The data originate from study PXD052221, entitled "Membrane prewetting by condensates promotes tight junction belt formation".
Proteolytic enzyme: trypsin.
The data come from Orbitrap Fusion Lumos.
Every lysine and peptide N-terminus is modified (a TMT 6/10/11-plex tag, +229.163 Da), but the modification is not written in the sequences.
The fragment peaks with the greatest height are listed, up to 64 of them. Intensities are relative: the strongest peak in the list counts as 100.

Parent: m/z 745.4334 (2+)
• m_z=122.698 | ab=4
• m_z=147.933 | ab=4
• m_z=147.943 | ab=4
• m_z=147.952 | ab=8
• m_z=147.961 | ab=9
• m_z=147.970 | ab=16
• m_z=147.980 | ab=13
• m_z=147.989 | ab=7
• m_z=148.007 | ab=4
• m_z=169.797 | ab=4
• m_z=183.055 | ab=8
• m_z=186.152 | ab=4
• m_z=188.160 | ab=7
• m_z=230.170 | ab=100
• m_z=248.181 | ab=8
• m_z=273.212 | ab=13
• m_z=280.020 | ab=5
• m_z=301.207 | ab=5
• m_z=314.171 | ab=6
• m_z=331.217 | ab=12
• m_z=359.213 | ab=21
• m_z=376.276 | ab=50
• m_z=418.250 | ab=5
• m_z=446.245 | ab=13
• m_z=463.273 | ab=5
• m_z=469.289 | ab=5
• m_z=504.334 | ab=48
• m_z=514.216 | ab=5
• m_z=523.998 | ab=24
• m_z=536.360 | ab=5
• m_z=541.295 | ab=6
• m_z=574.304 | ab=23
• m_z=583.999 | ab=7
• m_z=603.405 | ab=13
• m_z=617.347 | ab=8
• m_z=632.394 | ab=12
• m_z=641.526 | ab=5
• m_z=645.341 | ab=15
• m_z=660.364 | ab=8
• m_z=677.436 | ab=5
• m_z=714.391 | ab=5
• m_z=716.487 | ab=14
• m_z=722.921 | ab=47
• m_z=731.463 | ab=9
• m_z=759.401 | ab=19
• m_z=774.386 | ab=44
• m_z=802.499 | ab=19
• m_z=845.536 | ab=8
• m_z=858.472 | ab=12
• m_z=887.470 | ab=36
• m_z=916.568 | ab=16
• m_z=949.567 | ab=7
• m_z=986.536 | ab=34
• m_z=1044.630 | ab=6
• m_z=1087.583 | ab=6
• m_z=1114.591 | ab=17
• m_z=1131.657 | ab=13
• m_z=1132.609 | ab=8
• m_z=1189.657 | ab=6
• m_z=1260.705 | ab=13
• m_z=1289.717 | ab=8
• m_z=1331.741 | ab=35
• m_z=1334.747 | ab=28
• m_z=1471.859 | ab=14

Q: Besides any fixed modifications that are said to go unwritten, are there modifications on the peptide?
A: No, none.

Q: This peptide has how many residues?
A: Peptide length = 9 residues.

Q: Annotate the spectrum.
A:
- 376.276: y1
- 504.334: y2
- 603.405: y3
- 716.487: y4
- 845.536: y5
- 916.568: y6
- 1044.630: y7
- 1131.657: y8
- 359.213: b1
- 446.245: b2
- 574.304: b3
- 645.341: b4
- 774.386: b5
- 887.470: b6
- 986.536: b7
- 1114.591: b8
- 331.217: a1
- 418.250: a2
- 617.347: a4
- 314.171: internal-AEL
- 230.170: whole tag

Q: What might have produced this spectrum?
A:
* ESQAELVQK, almost certain

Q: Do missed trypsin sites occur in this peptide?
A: No missed cleavages.

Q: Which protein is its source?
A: Leucine zipper putative tumor suppressor 2 (LZTS2, A0A8C0TDW0), residues 460 to 468.

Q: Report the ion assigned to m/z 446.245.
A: The ion at m/z 446.245 is b2, corresponding to the first 2 residues (ES), charge 1+.

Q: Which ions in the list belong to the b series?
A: b1, b2, b3, b4, b5, b6, b7 and b8.